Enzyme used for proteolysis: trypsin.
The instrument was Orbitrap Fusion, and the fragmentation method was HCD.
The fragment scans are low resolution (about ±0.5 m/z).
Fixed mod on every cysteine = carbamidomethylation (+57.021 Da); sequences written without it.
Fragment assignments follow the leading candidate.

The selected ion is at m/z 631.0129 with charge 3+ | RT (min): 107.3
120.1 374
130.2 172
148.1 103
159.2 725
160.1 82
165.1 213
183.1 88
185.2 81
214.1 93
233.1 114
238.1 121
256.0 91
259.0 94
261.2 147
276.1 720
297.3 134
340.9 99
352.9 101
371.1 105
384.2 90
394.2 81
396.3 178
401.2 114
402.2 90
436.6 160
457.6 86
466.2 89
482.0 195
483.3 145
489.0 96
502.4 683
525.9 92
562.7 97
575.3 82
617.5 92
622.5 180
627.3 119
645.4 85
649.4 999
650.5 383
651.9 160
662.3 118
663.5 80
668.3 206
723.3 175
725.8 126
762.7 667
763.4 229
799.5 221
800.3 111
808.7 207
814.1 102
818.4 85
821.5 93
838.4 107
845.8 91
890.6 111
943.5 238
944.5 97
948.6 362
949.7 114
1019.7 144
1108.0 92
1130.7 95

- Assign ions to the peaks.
  y3 (401.2), y4 (502.4), y5 (649.4), y6 (762.7), y7 (948.6), y8 (1019.7), y14^2 (808.7), b2 (276.1), b6 (645.4), b9 (943.5), b6-H2O (627.3), imm. F (120.1), imm. W (159.2), y5 13C (650.5), b9 13C (944.5), y7 13C (949.7)

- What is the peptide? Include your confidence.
  FQPGTNLNAWLFTILR, probability 99%

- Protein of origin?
  RNA polymerase sigma factor (ecfG, A0A1S1P3C6), residues 115 to 130.

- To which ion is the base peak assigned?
  m/z 649.4: y5, the last 5 residues (FTILR), charge 1+.

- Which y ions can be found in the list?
  y3, y4, y5, y6, y7, y8 and y14.